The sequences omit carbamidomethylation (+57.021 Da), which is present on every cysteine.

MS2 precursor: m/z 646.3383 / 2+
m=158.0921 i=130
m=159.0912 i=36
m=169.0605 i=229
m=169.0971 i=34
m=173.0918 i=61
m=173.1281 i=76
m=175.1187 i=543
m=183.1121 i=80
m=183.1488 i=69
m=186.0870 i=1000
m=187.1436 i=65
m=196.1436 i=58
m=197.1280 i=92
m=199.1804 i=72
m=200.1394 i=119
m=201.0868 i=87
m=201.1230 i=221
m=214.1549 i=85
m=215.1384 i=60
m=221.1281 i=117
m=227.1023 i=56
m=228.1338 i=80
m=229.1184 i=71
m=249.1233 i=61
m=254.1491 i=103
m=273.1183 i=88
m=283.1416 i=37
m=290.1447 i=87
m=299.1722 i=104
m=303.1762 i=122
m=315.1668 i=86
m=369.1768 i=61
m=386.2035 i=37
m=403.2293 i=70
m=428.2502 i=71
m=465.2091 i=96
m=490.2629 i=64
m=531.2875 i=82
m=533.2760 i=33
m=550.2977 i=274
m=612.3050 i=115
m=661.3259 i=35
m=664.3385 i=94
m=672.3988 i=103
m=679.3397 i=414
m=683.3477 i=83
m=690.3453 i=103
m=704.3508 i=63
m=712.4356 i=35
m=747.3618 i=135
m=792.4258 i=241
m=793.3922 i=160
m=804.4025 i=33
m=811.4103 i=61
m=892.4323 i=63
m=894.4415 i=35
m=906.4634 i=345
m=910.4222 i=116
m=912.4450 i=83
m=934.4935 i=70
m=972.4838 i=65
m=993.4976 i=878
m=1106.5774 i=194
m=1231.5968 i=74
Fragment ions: {"158.0921": "a2", "169.0605": "b2-NH3", "173.1281": "int(IS-CO)", "175.1187": "y1", "183.1121": "int(IS-H2O)", "186.0870": "b2", "200.1394": "int(NI-CO)", "201.1230": "int(IS)", "228.1338": "int(NI)", "229.1184": "int(ID)", "273.1183": "y2-NH3", "290.1447": "y2", "299.1722": "b3", "315.1668": "int(NIS)", "369.1768": "b4-NH3", "386.2035": "b4", "403.2293": "y3", "428.2502": "int(ISNL)", "533.2760": "y4-NH3", "550.2977": "y4", "661.3259": "y5-H2O", "679.3397": "y5", "792.4258": "y6", "906.4634": "y7", "993.4976": "y8", "1106.5774": "y9"}
Peptide: ANISNLEFIDR (99%)
PTMs: none
Molecular formula: C56H90N16O19
Precursor error: +4.0 ppm
Share of listed intensity explained: 65%
Backbone bonds with an ion: 9 of 10
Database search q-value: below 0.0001
Organism: Ruegeria pomeroyi
Measured neutral mass: 1290.662 Da

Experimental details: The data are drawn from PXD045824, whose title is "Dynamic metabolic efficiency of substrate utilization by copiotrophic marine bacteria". Species in the dataset: Alteromonas macleodii and Ruegeria pomeroyi DSS-3. Experimental condition: strain: DSS-3; material: cells; medium: acetate. Digest: trypsin. For these measurements the instrument was Orbitrap Fusion.